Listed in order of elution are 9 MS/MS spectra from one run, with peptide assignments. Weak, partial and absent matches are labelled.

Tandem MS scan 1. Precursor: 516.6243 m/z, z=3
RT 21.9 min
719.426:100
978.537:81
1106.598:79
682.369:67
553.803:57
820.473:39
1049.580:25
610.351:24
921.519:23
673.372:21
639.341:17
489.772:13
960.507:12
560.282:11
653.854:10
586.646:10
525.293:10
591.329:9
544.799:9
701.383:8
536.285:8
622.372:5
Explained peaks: y5+ = 622.372, y6+ = 719.426, y7+ = 820.473, y8+ = 921.519, y9+ = 978.537, y9++ = 489.772, y10+ = 1049.580, y10++ = 525.293, y11+ = 1106.598, y11++ = 553.803, y12++ = 610.351, y13++ = 653.854, y14++ = 682.369, b15++ = 701.383, y11-H2O++ = 544.799, y14-H2O++ = 673.372
Proposed peptide: ALGSIGAGTTPGRVYK
Match confidence: very high
Mods: none
Elemental formula: C68H114N20O21
Order taken from the database: A1-L2, G12-Y15

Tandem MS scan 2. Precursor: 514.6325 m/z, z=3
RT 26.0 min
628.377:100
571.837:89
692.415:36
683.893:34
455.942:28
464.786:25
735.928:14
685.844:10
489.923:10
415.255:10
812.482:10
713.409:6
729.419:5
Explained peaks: y7++ = 415.255, y8++ = 464.786, y10++ = 571.837, y11++ = 628.377, y12++ = 692.415, y13++ = 735.928, y6-NH3+ = 713.409, y7-NH3+ = 812.482, y12-NH3++ = 683.893
Proposed peptide: ASQLDVVVTNRLAR
Match confidence: high
Mods: none
Elemental formula: C65H116N22O21
Order taken from the database: D5-V6, V8-R14

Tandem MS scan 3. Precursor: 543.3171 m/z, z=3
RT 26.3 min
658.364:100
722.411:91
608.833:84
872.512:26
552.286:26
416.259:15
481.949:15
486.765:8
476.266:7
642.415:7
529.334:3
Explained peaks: y8++ = 486.765, y9++ = 552.286, y10++ = 608.833, y11++ = 658.364, y12++ = 722.411
Proposed peptide: AIKVIMLAQEEARR
Match confidence: high
Mods: none
Elemental formula: C70H126N22O20S
Order taken from the database: A1-I2, L7-R14

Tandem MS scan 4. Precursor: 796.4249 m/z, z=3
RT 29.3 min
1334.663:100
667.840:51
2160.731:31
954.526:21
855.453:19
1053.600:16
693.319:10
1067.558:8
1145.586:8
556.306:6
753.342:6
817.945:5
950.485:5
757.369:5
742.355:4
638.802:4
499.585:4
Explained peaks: y12+ = 1334.663, y12++ = 667.840, b5+ = 556.306, b8+ = 855.453, b9+ = 954.526, b10+ = 1053.600
Proposed peptide: GQEKIIADVVPSEEFDKNAGIK
Match confidence: low

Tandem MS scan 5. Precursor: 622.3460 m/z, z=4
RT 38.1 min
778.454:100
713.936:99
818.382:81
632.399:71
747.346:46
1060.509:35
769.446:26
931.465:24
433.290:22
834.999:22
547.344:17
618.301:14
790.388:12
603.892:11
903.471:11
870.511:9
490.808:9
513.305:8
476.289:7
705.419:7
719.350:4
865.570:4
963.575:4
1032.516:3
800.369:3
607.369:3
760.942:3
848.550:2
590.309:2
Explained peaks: y7+ = 865.570, y7++ = 433.290, y8++ = 490.808, y9++ = 547.344, y10++ = 603.892, y11++ = 632.399, y12++ = 713.936, y12+++ = 476.289, y13++ = 778.454, y14++ = 834.999, y15++ = 870.511, b5+ = 618.301, b6+ = 747.346, b7+ = 818.382, b8+ = 931.465, b9+ = 1060.509, y5-NH3+ = 607.369, y7-NH3+ = 848.550, y8-NH3+ = 963.575, y12-NH3++ = 705.419, y13-H2O++ = 769.446, b7-H2O+ = 800.369, a5+ = 590.309, a6+ = 719.350, a7+ = 790.388, a8+ = 903.471, a9+ = 1032.516
Proposed peptide: RFNAEEAIEYGLIDKIVRPPR
Match confidence: very high
Mods: none
Elemental formula: C112H180N32O32
Order taken from the database: R1-E5, K15-R21

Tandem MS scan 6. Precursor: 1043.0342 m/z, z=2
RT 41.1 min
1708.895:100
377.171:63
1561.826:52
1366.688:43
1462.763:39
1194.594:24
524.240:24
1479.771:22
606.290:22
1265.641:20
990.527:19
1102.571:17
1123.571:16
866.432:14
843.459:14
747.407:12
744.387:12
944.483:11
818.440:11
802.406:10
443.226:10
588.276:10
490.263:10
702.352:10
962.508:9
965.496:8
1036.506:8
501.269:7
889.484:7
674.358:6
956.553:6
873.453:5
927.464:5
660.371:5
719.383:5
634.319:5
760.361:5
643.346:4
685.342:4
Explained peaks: y4+ = 377.171, y5+ = 524.240, y8+ = 866.432, y9+ = 965.496, y11+ = 1123.571, y12+ = 1194.594, y13+ = 1265.641, y14+ = 1366.688, y15+ = 1479.771, b4+ = 443.226, b5+ = 606.290, b6+ = 719.383, b9+ = 962.508, b13++ = 674.358, b14+ = 1462.763, b15+ = 1561.826, b16+ = 1708.895, b19++ = 990.527, b5-H2O+ = 588.276, b6-NH3+ = 702.352, b7-H2O+ = 802.406, b8-H2O+ = 873.453, b9-H2O+ = 944.483, b11-H2O+ = 1102.571
Proposed peptide: NTLNYLTAASAVKDVFPSSS
Match confidence: very high
Mods: none
Elemental formula: C92H145N23O32
Order taken from the database: N1-N4, S10-A11, P17-S19

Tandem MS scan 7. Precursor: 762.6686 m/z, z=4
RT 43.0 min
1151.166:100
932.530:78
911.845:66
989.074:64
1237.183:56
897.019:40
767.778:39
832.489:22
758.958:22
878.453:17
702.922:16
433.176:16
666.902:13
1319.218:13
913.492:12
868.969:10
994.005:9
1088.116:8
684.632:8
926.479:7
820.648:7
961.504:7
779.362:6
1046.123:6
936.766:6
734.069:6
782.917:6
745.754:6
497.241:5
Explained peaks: y11++ = 666.902, y13++ = 758.958, y14++ = 832.489, y15++ = 897.019, y16++ = 932.530, y17++ = 989.074, y20++ = 1151.166, y20+++ = 767.778, y22++ = 1237.183, y24+++ = 911.845
Proposed peptide: ISNPYGDPNILAEFIAGQLKNRVSFRK
Match confidence: high
Mods: none
Elemental formula: C138H219N39O39
Order taken from the database: I1-N3, P4-Y5, G6-D7, P8-I10, I15-A16, G17-K27

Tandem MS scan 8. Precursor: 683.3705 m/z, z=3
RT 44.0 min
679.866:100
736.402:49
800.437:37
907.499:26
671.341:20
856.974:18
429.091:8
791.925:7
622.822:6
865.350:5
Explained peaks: y11++ = 679.866, y12++ = 736.402, y13++ = 800.437, y14++ = 856.974, y15++ = 907.499, y10-NH3++ = 622.822, y11-NH3++ = 671.341, y13-NH3++ = 791.925
Proposed peptide: AYTLQLPPLWSGRFWGR
Match confidence: high
Mods: none
Elemental formula: C99H142N26O22
Order taken from the database: A1-Y2, P7-R17

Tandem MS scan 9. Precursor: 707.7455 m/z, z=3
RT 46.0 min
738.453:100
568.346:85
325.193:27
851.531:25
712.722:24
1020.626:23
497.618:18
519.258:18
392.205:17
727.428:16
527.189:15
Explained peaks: y5+ = 568.346, y7+ = 738.453, y8+ = 851.531, b6+ = 519.258
Proposed peptide: GAAGYVLNSVLGPALGLPLNPK
Match confidence: low

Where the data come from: Source organism: Arabidopsis thaliana. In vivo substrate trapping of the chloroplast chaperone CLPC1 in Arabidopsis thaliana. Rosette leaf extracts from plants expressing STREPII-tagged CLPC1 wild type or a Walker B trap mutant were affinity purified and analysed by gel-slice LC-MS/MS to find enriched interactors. Conditions of this sample: material: rosette leaf, StrepTactin affinity eluate. The peptides result from digestion with trypsin. Analysis was carried out on Q Exactive.